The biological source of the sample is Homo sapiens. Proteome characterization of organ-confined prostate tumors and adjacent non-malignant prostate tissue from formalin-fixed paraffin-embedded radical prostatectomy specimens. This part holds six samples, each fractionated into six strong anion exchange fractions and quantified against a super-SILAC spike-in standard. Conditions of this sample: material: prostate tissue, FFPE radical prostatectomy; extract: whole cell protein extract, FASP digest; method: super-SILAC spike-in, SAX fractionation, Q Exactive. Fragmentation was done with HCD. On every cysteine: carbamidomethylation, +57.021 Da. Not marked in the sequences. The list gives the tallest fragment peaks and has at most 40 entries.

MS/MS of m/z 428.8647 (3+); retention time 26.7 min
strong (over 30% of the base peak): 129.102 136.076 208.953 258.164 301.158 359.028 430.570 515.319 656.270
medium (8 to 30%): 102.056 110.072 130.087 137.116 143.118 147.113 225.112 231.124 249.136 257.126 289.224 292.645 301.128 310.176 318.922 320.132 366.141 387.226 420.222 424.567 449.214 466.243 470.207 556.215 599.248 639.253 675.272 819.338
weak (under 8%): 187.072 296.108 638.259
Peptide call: KHEAYGECYK
Est. probability: 90%
Mods: only the fixed ones; Molecular formula: C56H81N15O18S; Calculated mass: 1283.5605 Da; Mass error: +9.2 ppm; Intensity explained: 45%; Protein: Collagen alpha-2(VI) chain (COL6A2, P12110); Protein positions: 239-248
Fragment assignments: 136.076 is immonium Y | 656.270 is y(5) | 129.102 is y(1)-H2O | 470.207 is y(3) | 147.113 is y(1) | 449.214 is b(4)-NH3 | 102.056 is immonium E | 466.243 is b(4) | 110.072 is immonium H | 249.136 is b(2)-NH3 | 599.248 is y(4) | 819.338 is y(6) | 310.176 is y(2) | 130.087 is y(1)-NH3 | 225.112 is b(4)-NH3++ | 187.072 is internal GE | 638.259 is y(5)-H2O